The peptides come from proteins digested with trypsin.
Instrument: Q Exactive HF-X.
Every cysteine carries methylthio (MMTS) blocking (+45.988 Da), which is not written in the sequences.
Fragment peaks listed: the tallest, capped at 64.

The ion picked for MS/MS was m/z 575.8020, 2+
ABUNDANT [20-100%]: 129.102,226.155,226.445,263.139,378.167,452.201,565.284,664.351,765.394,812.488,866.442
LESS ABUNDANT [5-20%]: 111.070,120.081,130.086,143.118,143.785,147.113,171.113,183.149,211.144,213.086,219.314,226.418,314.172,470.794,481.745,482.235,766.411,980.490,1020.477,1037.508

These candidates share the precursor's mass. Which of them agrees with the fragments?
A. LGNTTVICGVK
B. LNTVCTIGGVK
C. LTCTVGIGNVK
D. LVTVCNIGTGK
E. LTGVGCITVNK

The answer is LGNTTVICGVK, option A. Series b and y, matched ions: 9 for A, 2 for B, 2 for C, 2 for D and 2 for E.

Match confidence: 99%
Marked peaks:
* 147.113 = y1 +K
* 452.201 = y4 +CGV
* 565.284 = y5 +I
* 664.351 = y6 +V
* 765.394 = y7 +T
* 866.442 = y8 +T
* 980.490 = y9 +N
* 1037.508 = y10 +G
* 171.113 = b2 +LG
* 129.102 = y1-H2O
* 130.086 = y1-NH3
* 481.745 = y9-H2O++
* 482.235 = y9-NH3++
* 1020.477 = y10-NH3
* 143.118 = a2